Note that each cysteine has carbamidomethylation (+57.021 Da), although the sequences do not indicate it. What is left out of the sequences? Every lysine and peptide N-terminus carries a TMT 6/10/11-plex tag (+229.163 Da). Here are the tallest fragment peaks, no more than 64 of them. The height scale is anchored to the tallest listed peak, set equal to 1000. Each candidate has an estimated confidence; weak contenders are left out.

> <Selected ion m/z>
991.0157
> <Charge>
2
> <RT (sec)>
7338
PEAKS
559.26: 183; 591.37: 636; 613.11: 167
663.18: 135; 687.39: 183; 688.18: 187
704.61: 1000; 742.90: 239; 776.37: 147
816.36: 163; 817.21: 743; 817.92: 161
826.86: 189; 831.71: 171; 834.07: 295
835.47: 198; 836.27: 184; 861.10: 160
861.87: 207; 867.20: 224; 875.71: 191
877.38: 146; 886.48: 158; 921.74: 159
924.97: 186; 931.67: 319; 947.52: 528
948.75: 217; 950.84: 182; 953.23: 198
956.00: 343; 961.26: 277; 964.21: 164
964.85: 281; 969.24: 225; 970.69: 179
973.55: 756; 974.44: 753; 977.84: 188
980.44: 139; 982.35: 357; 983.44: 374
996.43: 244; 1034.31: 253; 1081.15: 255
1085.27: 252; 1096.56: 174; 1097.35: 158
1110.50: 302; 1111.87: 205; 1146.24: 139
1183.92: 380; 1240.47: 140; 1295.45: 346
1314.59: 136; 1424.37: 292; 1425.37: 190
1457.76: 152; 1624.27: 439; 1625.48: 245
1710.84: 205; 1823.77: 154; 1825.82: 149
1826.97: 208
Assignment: QTVEFLYEENGGIPR
Confidence: probable, 90%
PTMs: only the fixed ones | Elemental formula: C86[13C]4H138N21[15N]O28 | Mass error: +0.7 ppm | Matched intensity: 16% | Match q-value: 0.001
Assignments:
ion	m/z
y6	613.11
y9	1034.31
b4	687.39
b6	947.52
b7	1110.50
b5-H2O	816.36
b5-NH3	817.21
parent-H2O++	982.35

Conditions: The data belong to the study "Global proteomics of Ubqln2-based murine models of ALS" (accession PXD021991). Species in the dataset: Homo sapiens and Mus musculus. Sample conditions: material: hippocampus; tmt channels: Ubqln2 knockout and wild type littermates mixed; method: TMT10-plex SPS-MS3, Orbitrap Fusion; fraction: 12. Proteins were subjected to digestion with trypsin. Peptide fragmentation: CID. Low-resolution MS/MS; allow 0.5 m/z on fragment masses.